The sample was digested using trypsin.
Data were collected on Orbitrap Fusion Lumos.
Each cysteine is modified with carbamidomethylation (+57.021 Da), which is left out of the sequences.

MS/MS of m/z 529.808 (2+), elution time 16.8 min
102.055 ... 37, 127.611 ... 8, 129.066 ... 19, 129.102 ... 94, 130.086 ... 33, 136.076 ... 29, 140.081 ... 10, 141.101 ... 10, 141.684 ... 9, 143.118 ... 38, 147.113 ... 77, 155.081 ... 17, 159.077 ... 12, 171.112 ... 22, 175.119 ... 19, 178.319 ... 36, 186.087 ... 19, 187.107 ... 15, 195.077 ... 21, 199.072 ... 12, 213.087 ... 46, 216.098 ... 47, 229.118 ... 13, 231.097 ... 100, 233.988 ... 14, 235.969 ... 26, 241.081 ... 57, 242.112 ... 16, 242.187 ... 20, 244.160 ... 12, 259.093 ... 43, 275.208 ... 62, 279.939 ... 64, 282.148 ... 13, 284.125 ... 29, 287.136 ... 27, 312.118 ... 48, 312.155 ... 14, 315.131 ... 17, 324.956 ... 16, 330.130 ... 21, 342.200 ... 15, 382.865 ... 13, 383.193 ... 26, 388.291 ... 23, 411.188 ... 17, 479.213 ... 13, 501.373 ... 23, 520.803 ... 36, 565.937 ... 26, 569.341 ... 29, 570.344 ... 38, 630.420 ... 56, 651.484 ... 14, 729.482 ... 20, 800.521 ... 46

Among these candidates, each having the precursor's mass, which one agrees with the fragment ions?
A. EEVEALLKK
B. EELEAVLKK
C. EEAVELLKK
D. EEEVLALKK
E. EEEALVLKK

C, EEAVELLKK. The b and y ion matches total 6 for A, 5 for B, 9 for C, 5 for D and 5 for E.

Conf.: near certain, 99%
Annotated peaks: 231.097 a2, 129.102 y1-H2O, 147.113 y1, 275.208 y2, 241.081 b2-H2O, 630.420 y5, 312.118 b3-H2O, 800.521 y7, 259.093 b2, 143.118 int(AV-CO), 102.055 a1, 520.803 p-H2O(2+), 130.086 y1-NH3, 388.291 y3, 501.373 y4, 171.112 int(AV), 330.130 b3, 729.482 y6, 242.187 int(LK), 411.188 b4-H2O, 342.200 int(VEL), 229.118 int(VE)